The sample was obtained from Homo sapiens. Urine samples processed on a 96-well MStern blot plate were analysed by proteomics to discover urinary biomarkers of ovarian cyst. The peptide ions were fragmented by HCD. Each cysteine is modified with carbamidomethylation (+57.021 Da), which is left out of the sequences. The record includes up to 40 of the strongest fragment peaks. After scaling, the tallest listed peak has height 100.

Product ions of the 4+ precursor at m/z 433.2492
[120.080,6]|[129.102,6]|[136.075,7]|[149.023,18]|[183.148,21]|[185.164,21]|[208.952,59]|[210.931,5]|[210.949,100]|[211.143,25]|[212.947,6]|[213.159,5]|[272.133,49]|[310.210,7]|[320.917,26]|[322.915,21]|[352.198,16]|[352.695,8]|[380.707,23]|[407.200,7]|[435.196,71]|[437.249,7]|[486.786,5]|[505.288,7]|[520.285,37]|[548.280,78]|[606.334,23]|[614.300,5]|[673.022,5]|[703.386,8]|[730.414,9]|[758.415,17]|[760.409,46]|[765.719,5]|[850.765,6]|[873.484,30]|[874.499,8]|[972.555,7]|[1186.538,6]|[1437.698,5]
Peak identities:
ion	m/z
y1-H2O	129.102
immonium Y	136.075
int LP-CO	183.148
int LV-CO	185.164
int LP	211.143
int LV	213.159
b2	272.133
int PLV	310.210
y6++	352.198
y7++	380.707
a3	407.200
b3	435.196
y8++	437.249
y9++	486.786
y4	505.288
a4	520.285
b4	548.280
y5	606.334
y6	703.386
a6	730.414
b6	758.415
y7	760.409
y8	873.484
y9	972.555
Suggested sequence: RDYLPLVLGPTAMRK - very high
Mods: none | Chemical formula: C78H132N22O20S | Calculated mass: 1728.9709 Da | Share of listed intensity explained: 65% | Bond coverage: 9 of 14 | Species: Homo sapiens | Observed mass: 1728.968 Da